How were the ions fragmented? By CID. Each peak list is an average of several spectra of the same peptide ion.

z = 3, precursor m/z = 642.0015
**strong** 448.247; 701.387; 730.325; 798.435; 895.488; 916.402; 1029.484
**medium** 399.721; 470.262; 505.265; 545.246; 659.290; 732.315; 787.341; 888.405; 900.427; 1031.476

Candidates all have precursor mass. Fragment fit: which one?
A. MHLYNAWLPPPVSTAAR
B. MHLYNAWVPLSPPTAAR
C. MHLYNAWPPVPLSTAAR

Choice A, MHLYNAWLPPPVSTAAR. Per candidate, the matched b and y ions number 11 for A, 4 for B and 5 for C.

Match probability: 99%
What each peak is: 505.265 y5 | 701.387 y7 | 798.435 y8 | 399.721 y8++ | 895.488 y9 | 448.247 y9++ | 545.246 b4 | 659.290 b5 | 730.325 b6 | 916.402 b7 | 1029.484 b8 | 888.405 a7